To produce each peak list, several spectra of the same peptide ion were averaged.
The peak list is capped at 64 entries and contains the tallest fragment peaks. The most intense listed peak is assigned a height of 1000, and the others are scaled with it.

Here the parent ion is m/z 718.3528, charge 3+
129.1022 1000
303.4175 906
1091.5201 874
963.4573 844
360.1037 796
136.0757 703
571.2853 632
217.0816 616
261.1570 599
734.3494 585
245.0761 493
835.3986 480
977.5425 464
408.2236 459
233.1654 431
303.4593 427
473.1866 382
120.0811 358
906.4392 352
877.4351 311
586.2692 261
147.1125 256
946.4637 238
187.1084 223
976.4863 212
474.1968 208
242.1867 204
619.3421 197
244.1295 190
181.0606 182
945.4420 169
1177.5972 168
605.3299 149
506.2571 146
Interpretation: DEDILKYVDVGATYYFNK (prob. 0.99)
Modified residues: none
Formula: C100H145N21O32
Calculated mass: 2152.0365 Da
Explained intensity: 77%
Organism: Escherichia coli
Peak annotations: 147.1125 = y1, 261.1570 = y2, 408.2236 = y3, 571.2853 = y4, 734.3494 = y5, 835.3986 = y6, 906.4392 = y7, 963.4573 = y8, 245.0761 = b2, 360.1037 = b3, 473.1866 = b4, 586.2692 = b5, 877.4351 = b7, 976.4863 = b8, 1091.5201 = b9, 129.1022 = y1-H2O, 244.1295 = y2-NH3, 945.4420 = y8-H2O, 217.0816 = a2, 242.1867 = internal-LK, 474.1968 = internal-YYF, 506.2571 = internal-KYVD, 120.0811 = imm. F, 136.0757 = imm. Y

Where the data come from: The sample under study is from Escherichia coli. The fragments were produced by HCD.